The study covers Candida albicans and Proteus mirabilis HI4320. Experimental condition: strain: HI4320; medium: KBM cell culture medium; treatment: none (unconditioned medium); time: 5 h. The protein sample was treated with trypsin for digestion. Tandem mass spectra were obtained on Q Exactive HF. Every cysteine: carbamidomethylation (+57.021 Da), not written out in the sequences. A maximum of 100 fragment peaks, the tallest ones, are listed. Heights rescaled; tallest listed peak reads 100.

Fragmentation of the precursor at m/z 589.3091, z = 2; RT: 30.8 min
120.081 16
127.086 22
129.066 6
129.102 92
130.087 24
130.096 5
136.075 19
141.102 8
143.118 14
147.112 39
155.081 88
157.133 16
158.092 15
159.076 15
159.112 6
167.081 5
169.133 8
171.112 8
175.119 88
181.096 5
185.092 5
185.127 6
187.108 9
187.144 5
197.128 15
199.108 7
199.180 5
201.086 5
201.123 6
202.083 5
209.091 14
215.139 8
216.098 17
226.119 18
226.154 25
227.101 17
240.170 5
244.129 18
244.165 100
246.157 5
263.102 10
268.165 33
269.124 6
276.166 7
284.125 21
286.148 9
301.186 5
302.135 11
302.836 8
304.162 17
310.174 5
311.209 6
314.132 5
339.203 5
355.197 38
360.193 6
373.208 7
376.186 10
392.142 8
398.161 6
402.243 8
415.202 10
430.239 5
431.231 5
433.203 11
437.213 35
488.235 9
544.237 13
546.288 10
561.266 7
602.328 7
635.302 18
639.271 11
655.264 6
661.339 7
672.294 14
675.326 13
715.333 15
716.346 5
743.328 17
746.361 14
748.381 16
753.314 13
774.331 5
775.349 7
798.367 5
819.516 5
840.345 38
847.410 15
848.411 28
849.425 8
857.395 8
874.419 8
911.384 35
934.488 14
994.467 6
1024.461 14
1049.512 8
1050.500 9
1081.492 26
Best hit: KDSVIFDEPK
Confidence: 99%
Error: +0.8 ppm | Matched intensity: 34% | Bond coverage: 8 of 9 | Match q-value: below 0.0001 | From protein: Porphyrin biosynthesis protein (hemY, B4F1X0) | Residues: 394-403 | Species: Proteus mirabilis
Peak identities:
m/z 147.112: y1 +K
m/z 244.165: y2 +P
m/z 373.208: y3 +E
m/z 488.235: y4 +D
m/z 635.302: y5 +F
m/z 748.381: y6 +I
m/z 934.488: y8 +SV
m/z 1049.512: y9 +D
m/z 244.129: b2 +KD
m/z 129.102: y1-H2O
m/z 130.087: y1-NH3
m/z 226.154: y2-H2O
m/z 355.197: y3-H2O
m/z 226.119: b2-H2O
m/z 227.101: b2-NH3
m/z 314.132: b3-NH3
m/z 284.125: int. DSV-H2O
m/z 302.135: int. DSV
m/z 376.186: int. IFD
m/z 392.142: int. FDE
m/z 120.081: F immonium